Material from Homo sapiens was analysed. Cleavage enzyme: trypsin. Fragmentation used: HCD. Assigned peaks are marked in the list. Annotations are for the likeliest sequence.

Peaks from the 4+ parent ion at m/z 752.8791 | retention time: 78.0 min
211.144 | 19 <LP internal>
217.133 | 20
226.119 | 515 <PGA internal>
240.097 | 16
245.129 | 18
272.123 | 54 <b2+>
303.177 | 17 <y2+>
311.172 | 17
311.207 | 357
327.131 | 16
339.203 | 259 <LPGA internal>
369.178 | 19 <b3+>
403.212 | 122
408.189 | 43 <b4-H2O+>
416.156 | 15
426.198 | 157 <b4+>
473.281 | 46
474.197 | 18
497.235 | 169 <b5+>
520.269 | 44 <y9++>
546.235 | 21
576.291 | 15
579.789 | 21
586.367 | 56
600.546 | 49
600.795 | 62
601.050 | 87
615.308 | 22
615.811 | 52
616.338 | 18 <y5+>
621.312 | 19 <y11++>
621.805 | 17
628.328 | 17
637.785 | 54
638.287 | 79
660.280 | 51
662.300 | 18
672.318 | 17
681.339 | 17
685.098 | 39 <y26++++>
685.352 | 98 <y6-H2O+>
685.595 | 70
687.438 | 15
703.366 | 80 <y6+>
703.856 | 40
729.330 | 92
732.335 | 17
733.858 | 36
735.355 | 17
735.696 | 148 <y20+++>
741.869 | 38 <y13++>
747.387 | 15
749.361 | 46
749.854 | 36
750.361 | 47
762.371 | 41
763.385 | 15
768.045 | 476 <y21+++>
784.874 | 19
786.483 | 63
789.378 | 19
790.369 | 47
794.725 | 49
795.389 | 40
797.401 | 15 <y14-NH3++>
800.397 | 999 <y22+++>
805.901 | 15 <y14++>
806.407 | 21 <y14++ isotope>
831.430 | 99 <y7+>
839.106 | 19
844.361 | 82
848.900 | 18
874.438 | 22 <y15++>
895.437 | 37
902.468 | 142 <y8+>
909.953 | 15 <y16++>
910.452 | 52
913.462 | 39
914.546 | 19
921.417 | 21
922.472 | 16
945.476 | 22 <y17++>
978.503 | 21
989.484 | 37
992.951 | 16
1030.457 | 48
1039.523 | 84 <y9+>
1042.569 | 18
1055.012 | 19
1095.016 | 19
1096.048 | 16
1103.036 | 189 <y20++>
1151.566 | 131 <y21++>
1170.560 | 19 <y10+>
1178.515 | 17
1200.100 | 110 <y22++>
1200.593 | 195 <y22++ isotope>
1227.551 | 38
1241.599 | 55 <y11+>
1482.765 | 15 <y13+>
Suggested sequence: (carb)-DLPGAIPPPMSAAHQLQAMHAQSAELQR (0.99)
Cleavages seen: 20 of 27
Protein's organism: Homo sapiens
Observed mass: 3007.487 Da